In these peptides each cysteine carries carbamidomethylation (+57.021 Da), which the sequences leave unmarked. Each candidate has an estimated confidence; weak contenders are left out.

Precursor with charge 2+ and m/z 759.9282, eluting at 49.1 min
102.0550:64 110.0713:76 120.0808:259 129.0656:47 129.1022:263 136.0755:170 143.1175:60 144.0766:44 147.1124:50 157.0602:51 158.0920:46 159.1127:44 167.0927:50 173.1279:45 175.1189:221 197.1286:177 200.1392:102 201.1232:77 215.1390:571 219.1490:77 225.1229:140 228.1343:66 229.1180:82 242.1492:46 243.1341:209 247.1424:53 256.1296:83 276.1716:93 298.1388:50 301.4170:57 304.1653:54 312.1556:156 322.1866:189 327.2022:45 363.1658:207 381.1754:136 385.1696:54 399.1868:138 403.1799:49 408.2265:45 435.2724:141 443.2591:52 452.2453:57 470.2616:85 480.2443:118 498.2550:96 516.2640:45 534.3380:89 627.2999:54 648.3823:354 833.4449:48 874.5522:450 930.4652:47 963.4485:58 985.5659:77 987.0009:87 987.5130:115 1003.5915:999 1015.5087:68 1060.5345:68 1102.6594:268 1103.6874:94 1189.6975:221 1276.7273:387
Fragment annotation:
mz,ion
102.06,a1
120.08,immonium F
158.09,y1-NH3
173.13,internal-LS-CO
175.12,y1
200.14,internal-LN-CO
201.12,internal-LS
215.14,a2
225.12,b2-H2O
228.13,internal-LN
229.12,internal-VE
243.13,b2
312.16,b3-H2O
322.19,y2
327.20,internal-LNV
399.19,b4-H2O
403.18,internal-SSVE
435.27,y3
470.26,internal-ELLN
498.26,b5-H2O
516.26,b5
534.34,y4
627.30,b6-H2O
648.38,y5
874.55,y7
1003.59,y8
1102.66,y9
1189.70,y10
1276.73,y11
Call: ELSSVELLNVLFR
Est. probability: 0.99
Mods: none; Monoisotopic mass: 1517.8453 Da; Precursor error: -2.3 ppm; Matched intensity: 66%; Cleavages seen: 10 of 12; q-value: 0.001; Source protein: MYB binding protein 1a (MYBBP1A, A0A9L0STM6); Position in protein: 1332-1344; Observed mass: 1517.842 Da

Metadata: Source species: Equus caballus. Recorded for this sample: material: embryo (conceptus). Enzyme used for proteolysis: trypsin. Data were collected with HCD fragmentation on Q Exactive HF.